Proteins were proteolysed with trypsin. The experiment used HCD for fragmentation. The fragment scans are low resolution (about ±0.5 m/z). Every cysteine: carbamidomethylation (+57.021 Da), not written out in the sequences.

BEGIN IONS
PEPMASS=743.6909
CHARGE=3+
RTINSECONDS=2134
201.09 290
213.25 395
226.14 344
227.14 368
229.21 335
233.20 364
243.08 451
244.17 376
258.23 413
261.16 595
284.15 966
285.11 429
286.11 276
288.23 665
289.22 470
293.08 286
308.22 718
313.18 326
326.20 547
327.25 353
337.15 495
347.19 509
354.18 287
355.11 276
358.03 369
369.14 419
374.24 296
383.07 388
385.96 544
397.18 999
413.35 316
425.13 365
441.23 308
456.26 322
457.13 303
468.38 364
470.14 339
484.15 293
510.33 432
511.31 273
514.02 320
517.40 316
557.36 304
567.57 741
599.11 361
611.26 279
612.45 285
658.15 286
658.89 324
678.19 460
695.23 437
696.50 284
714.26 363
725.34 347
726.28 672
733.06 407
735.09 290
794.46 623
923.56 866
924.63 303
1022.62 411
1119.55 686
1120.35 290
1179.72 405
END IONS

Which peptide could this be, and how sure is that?
EKTEQDSYEPVEVQGLSYK 0.99

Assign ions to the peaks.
{"b2": 258.23, "y3": 397.18, "y4": 510.33, "y7": 794.46, "y8": 923.56, "y8 13C": 924.63, "y9": 1022.62, "y10": 1119.55, "y10 13C": 1120.35}

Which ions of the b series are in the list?
b2.

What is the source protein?
Uncharacterized peptidase YuxL (yuxL, P39839), residues 139 to 157.

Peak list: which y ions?
y3, y4, y7, y8, y9 and y10.

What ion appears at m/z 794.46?
The signal at m/z 794.46 is annotated y7: the last 7 residues (VQGLSYK), charge 1+.